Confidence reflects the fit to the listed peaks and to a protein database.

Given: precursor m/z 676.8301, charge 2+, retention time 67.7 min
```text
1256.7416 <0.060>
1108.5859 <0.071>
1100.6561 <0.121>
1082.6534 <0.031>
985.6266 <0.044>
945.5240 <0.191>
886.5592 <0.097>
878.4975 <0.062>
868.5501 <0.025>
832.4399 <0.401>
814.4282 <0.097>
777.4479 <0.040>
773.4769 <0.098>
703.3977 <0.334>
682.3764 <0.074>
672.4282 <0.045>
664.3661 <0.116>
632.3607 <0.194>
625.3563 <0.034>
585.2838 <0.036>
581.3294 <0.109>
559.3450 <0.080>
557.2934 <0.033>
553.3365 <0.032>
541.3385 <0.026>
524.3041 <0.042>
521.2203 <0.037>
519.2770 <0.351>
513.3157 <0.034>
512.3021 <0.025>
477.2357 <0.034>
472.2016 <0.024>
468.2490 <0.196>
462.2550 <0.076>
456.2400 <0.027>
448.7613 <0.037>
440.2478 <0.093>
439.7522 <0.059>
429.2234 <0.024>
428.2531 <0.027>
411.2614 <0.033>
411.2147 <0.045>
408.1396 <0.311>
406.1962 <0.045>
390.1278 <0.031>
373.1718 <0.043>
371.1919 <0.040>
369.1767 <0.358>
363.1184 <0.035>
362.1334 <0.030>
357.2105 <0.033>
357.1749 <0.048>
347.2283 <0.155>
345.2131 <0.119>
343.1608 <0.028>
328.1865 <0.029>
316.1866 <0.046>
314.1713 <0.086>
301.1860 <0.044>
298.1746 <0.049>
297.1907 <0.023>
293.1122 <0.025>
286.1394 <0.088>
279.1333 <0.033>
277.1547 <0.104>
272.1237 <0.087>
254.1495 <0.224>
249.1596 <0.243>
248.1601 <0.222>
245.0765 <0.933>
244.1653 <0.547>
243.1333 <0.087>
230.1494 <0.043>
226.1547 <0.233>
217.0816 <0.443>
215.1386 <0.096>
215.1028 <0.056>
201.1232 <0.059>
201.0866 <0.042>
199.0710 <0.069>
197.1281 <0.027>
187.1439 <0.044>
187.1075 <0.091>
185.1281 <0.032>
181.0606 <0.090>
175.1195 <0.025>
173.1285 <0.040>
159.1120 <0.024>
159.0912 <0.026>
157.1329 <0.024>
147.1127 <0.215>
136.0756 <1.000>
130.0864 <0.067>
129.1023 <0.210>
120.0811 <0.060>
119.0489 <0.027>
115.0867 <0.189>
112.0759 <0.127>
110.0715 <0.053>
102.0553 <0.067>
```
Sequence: DEYLEAIGDVTK [99%]
Modifications: none
Precursor mass error: -3.8 ppm
Share of listed intensity explained: 61%
Bonds covered: 10 of 11
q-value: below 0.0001
Residues the ladder does not order: D1-E2
Interpreted peaks: 102.0553 immonium E, 129.1023 y(1)-H2O, 130.0864 y(1)-NH3, 136.0756 immonium Y, 147.1127 y(1), 157.1329 AI-CO internal, 173.1285 VT-CO internal, 185.1281 AI internal, 187.1075 DV-CO internal, 201.0866 EA internal, 201.1232 VT internal, 215.1028 DV internal, 215.1386 LE-CO internal, 217.0816 a(2), 230.1494 y(2)-H2O, 243.1333 LE internal, 245.0765 b(2), 248.1601 y(2), 249.1596 YL-CO internal, 272.1237 GDV internal, 277.1547 YL internal, 286.1394 IGD internal, 293.1122 EY internal, 314.1713 LEA internal, 347.2283 y(3), 357.1749 AIGD internal, 371.1919 EAIG internal, 373.1718 GDVT internal, 390.1278 b(3)-H2O, 406.1962 EYL internal, 408.1396 b(3), 462.2550 y(4), 477.2357 YLEA internal, 519.2770 y(5), 521.2203 b(4), 632.3607 y(6), 703.3977 y(7), 814.4282 y(8)-H2O, 832.4399 y(8), 945.5240 y(9), 1108.5859 y(10)

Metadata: Organism(s): Drosophila melanogaster. Peptides were produced with trypsin as the protease. Spectra were acquired by HCD fragmentation; the instrument was Q Exactive.